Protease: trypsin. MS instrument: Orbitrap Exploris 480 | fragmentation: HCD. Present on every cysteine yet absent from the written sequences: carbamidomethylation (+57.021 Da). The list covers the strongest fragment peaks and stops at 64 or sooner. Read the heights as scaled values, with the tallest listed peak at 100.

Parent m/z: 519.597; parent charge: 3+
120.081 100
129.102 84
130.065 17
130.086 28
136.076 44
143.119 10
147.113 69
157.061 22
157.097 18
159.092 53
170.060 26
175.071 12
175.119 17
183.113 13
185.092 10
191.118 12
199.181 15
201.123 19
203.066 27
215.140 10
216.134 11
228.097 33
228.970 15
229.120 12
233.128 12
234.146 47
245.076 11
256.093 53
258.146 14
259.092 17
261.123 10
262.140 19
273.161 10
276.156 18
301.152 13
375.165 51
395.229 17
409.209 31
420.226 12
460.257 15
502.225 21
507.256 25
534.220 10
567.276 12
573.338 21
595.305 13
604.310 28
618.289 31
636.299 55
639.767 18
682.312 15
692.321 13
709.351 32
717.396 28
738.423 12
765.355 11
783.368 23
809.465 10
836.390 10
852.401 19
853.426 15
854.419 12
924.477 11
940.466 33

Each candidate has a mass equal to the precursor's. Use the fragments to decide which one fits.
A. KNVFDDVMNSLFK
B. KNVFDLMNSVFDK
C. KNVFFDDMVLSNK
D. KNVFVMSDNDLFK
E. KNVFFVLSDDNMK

Which one? B, KNVFDLMNSVFDK. Matched b and y ion counts: 2 for A, 7 for B, 1 for C, 1 for D and 1 for E.

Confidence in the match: 99%
Fragment matches: 147.113 y_1; 262.140 y_2; 409.209 y_3; 595.305 y_5; 709.351 y_6; 604.310 b_5; 717.396 b_6; 129.102 y_1-H2O; 130.086 y_1-NH3; 692.321 y_6-NH3; 301.152 int(NSV); 120.081 imm(F)